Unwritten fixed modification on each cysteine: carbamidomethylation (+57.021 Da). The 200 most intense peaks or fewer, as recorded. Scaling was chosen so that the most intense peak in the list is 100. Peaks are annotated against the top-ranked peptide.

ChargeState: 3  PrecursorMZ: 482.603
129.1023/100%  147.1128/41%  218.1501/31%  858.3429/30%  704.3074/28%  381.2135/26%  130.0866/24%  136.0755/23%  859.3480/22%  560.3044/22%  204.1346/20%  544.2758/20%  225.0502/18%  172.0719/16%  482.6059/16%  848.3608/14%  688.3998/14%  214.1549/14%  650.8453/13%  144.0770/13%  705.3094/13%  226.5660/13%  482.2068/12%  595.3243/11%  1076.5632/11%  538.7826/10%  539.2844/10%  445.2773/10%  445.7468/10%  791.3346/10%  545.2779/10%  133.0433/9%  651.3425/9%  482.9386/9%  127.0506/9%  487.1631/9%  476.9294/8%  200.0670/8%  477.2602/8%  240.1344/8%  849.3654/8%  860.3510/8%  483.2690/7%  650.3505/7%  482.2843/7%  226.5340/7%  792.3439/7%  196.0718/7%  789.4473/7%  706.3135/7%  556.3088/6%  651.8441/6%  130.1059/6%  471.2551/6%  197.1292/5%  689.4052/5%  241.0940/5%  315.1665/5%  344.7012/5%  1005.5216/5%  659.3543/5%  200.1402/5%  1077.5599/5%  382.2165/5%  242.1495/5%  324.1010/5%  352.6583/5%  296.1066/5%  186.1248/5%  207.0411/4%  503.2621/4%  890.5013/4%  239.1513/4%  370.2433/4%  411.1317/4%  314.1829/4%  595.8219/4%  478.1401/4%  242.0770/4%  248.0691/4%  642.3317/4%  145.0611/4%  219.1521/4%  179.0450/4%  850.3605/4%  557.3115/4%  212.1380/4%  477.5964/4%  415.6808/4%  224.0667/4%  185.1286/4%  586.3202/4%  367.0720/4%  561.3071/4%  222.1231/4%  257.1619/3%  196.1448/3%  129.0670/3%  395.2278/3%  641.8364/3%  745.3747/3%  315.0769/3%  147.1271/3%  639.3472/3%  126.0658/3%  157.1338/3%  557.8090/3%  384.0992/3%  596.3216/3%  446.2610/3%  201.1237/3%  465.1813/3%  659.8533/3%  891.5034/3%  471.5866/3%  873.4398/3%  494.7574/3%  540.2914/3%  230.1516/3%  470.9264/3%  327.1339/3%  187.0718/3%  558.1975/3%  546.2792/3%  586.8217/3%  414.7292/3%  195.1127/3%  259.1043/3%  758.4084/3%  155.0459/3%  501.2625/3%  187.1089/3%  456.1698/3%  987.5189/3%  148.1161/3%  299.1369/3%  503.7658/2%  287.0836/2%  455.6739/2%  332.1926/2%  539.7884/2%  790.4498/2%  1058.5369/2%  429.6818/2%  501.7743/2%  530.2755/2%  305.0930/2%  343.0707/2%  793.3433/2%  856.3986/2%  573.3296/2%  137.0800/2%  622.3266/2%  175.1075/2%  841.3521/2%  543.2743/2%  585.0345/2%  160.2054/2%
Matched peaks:
147.1128 → y1
204.1346 → y2
332.1926 → y3
445.2773 → y4
560.3044 → y5
688.3998 → y6
344.7012 → y6++
789.4473 → y7
395.2278 → y7++
890.5013 → y8
445.7468 → y8++
1005.5216 → y9
503.2621 → y9++
1076.5632 → y10
538.7826 → y10++
595.3243 → y11++
659.3543 → y12++
257.1619 → b2
370.2433 → b3
556.3088 → b5
758.4084 → b7
501.2625 → b9++
650.3505 → b12++
129.1023 → y1-H2O
130.0866 → y1-NH3
186.1248 → y2-H2O
187.1089 → y2-NH3
314.1829 → y3-H2O
315.1665 → y3-NH3
543.2743 → y5-NH3
987.5189 → y9-H2O
530.2755 → y10-NH3++
586.3202 → y11-H2O++
650.8453 → y12-NH3++
239.1513 → b2-H2O
240.1344 → b2-NH3
212.1380 → b4-H2O++
639.3472 → b6-H2O
641.8364 → b12-NH3++
476.9294 → prec-NH3+++
482.6059 → prec+++
130.1059 → y1-H2O isotope
148.1161 → y1 isotope
477.2602 → prec-NH3+++ isotope
477.5964 → prec-NH3+++ 2nd isotope
482.9386 → prec+++ isotope
483.2690 → prec+++ 2nd isotope
503.7658 → y9++ isotope
539.2844 → y10++ isotope
539.7884 → y10++ 2nd isotope
540.2914 → y10++ 3rd isotope
557.3115 → b5 isotope
561.3071 → y5 isotope
586.8217 → y11-H2O++ isotope
595.8219 → y11++ isotope
596.3216 → y11++ 2nd isotope
651.3425 → y12-NH3++ isotope
651.8441 → y12-NH3++ 2nd isotope
659.8533 → y12++ isotope
689.4052 → y6 isotope
790.4498 → y7 isotope
891.5034 → y8 isotope
1077.5599 → y10 isotope
Sequence: KQIADTTKDLQGK (confidence 99%)
Modifications: none
Chemical formula: C61H108N18O22
Calculated mass: 1444.7886 Da
Intensity explained: 46%
Species: Fervidobacterium pennivorans

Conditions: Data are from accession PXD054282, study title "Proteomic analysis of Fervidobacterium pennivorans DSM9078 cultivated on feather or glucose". Species sampled: Fervidobacterium pennivorans DSM 9078. Sample details: strain: DSM 9078; genome: CP003260. Digest: trypsin. The instrument in this experiment was Orbitrap Exploris 480.